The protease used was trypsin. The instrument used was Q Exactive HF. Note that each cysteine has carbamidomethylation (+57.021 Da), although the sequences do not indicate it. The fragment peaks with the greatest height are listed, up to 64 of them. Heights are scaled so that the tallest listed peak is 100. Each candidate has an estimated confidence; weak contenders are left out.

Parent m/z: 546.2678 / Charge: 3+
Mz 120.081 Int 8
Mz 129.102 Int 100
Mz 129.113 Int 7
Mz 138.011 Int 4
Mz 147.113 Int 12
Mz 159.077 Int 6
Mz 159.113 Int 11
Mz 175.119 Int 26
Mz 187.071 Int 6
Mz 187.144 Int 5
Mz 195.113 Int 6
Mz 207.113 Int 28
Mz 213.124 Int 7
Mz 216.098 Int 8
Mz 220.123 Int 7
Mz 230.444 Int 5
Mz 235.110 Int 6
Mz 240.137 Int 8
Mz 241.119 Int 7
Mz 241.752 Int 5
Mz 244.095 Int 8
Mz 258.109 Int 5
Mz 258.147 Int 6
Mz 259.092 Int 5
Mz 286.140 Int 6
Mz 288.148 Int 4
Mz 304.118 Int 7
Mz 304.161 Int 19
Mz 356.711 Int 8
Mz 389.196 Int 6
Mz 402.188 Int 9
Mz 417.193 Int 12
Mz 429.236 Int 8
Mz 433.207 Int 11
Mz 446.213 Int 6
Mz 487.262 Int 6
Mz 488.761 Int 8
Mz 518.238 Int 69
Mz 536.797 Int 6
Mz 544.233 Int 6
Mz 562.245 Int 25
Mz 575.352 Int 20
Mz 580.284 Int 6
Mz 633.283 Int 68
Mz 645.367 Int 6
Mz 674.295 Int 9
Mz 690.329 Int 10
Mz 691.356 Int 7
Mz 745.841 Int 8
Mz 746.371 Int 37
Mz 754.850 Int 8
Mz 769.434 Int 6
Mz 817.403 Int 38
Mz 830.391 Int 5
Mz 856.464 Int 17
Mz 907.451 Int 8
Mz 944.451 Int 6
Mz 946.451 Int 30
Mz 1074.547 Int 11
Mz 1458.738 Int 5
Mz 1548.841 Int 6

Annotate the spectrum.
ion	m/z
y1 +R	175.119
y2 +E	304.161
y3 +E	433.207
y4 +E	562.245
y5 +A	633.283
y6 +L	746.371
y7 +A	817.403
y8 +E	946.451
y9 +K	1074.547
y12++ +SSM	690.329
y13++ +E	754.850
b2 +KE	258.147
b6	691.356
b8++ +EA	446.213
y4-H2O	544.233
y13-H2O++	745.841
b2-H2O	240.137
b2-NH3	241.119
b7-NH3++	402.188
int(EE)	259.092
imm(R)	129.113

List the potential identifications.
KESSMKEALAEEER (prob. 99%)

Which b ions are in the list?
b2, b6 and b8.

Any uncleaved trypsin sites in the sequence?
2, on the C-terminal side of K1 and K6.

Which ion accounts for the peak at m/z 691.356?
That's b6 at m/z 691.356, in other words the first 6 residues (KESSMK), charge 1+.